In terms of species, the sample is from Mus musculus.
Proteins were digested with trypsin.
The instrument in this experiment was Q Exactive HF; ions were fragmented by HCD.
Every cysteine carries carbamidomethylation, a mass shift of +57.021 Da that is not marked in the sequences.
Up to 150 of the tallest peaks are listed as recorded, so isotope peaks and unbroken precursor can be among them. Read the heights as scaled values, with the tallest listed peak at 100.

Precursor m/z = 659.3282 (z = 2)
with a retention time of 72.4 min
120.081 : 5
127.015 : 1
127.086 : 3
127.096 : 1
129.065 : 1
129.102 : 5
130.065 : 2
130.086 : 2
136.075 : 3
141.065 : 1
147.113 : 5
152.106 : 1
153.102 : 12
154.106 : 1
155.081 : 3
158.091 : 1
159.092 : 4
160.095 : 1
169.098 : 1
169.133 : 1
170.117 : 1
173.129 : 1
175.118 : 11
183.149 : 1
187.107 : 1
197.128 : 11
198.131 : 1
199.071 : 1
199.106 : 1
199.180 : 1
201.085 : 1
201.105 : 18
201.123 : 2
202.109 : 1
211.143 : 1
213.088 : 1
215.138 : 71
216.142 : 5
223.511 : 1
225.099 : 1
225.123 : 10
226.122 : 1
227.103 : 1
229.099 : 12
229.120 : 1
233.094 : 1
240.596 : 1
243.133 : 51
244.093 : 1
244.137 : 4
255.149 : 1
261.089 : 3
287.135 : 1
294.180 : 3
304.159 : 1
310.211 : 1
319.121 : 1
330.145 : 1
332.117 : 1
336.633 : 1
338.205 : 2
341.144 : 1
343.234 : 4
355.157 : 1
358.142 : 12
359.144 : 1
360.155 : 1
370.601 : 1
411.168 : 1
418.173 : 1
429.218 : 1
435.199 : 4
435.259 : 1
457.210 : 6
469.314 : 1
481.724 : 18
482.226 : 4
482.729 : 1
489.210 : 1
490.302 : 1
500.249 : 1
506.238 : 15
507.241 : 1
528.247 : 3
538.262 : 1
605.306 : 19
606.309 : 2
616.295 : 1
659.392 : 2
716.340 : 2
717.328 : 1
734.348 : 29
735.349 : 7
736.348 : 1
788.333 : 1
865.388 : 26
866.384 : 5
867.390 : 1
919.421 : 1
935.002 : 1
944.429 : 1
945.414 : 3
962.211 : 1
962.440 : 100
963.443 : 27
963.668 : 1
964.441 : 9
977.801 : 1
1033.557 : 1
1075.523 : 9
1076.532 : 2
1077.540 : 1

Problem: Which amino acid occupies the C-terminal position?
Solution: Arginine (R)

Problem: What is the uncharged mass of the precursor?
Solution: In daltons, 1316.642, from (m/z − 1.00728) × 2.

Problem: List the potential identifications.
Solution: ELLPMEVAMER - near certain, 99%

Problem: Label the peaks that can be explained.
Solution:
158.091: y(1)-NH3
175.118: y(1)
183.149: internal LP-CO
201.105: internal PM-CO
201.123: internal EV-CO
202.109: internal PM-CO iso1
211.143: internal LP
215.138: a(2)
216.142: a(2) iso1
225.123: b(2)-H2O
229.099: internal PM
229.120: internal EV
233.094: internal ME-CO
243.133: b(2)
244.137: b(2) iso1
261.089: internal ME
287.135: y(2)-NH3
304.159: y(2)
338.205: b(3)-H2O
358.142: internal PME
359.144: internal PME iso1
360.155: internal MEV
418.173: y(3)-NH3
435.199: y(3)
435.259: b(4)-H2O
457.210: internal PMEV
481.724: y(8)++
482.226: y(8)++ iso1
482.729: y(8)++ iso2
489.210: y(4)-NH3
506.238: y(4)
507.241: y(4) iso1
528.247: internal PMEVA
538.262: y(9)++
605.306: y(5)
606.309: y(5) iso1
716.340: y(6)-H2O
717.328: y(6)-NH3
734.348: y(6)
735.349: y(6) iso1
736.348: y(6) iso2
865.388: y(7)
866.384: y(7) iso1
867.390: y(7) iso2
944.429: y(8)-H2O
945.414: y(8)-NH3
962.440: y(8)
963.443: y(8) iso1
964.441: y(8) iso2
1075.523: y(9)
1076.532: y(9) iso1
1077.540: y(9) iso2

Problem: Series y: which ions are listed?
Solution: y1, y2, y3, y4, y5, y6, y7, y8 and y9.

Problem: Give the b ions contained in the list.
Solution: b2.